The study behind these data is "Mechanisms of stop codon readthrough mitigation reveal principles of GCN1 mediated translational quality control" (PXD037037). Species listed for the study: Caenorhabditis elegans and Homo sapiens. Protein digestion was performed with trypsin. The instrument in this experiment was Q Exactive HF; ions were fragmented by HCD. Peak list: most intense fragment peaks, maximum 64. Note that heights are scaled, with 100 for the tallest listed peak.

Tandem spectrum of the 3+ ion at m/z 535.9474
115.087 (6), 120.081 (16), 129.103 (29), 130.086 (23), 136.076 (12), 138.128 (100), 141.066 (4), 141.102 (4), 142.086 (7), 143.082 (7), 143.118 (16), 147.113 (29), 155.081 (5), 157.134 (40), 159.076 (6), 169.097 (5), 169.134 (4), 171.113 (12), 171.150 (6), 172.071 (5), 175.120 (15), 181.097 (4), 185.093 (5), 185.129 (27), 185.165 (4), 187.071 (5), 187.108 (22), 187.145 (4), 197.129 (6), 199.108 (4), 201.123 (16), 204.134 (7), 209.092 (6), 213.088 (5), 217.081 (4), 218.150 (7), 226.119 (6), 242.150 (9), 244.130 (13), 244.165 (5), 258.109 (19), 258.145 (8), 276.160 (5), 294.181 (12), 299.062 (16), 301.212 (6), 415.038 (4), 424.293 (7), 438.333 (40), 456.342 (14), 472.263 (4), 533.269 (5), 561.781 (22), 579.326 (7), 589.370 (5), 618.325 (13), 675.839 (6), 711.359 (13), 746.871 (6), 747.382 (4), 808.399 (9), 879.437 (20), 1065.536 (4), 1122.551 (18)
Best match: LAADIGK[Carboxymethyl]ANDREFK
How sure: 75%
Also possible: none
Annotated peaks: 120.081: imm. F | 129.103: y(1)-H2O | 130.086: y(1)-NH3 | 147.113: y(1) | 157.134: a(2) | 185.129: b(2) | 258.109: int AAD | 294.181: y(2) | 533.269: y(8)++ | 561.781: y(9)++ | 579.326: y(4) | 618.325: y(10)++ | 675.839: y(11)++ | 711.359: y(12)++ | 746.871: y(13)++ | 808.399: y(6) | 879.437: y(7) | 1065.536: y(8) | 1122.551: y(9)